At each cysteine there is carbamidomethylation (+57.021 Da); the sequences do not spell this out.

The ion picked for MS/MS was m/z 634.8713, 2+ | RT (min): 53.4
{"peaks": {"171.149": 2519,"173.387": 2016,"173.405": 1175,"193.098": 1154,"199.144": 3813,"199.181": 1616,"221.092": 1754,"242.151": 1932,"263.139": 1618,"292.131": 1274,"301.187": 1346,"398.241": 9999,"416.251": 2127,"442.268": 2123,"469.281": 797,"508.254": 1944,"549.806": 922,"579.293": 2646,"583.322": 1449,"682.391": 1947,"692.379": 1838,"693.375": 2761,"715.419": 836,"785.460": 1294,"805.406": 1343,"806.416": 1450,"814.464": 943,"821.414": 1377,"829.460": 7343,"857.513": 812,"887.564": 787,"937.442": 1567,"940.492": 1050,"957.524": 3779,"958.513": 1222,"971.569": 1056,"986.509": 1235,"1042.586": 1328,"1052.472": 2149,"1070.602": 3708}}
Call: VVIQFVNAPPGK
Reliability: 0.99
Modified residues: none; Chemical formula: C60H97N15O15; Monoisotopic mass: 1267.7289 Da; Mass error: -0.6 ppm; Intensity explained: 48%; Bond coverage: 8 of 11; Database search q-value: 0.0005; Taxon: Ferrimicrobium acidiphilum; Observed mass: 1267.728 Da; Stretches of unproven order: P10-K12
Fragment assignments:
- 301.187: y3
- 398.241: y4
- 469.281: y5
- 583.322: y6
- 682.391: y7
- 829.460: y8
- 957.524: y9
- 1070.602: y10
- 199.144: b2
- 940.492: y9-NH3
- 171.149: a2
- 242.151: int IQ

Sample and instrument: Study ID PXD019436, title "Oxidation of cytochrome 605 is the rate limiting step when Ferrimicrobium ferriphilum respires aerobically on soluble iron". The sample was obtained from Ferrimicrobium acidiphilum DSM 19497. Sample details: run type: fraction series; strain: DSM 19497; material: cells; fraction: basic reverse phase fraction 01. The digesting enzyme was trypsin. Mass spectrometer Orbitrap Fusion, fragmentation HCD.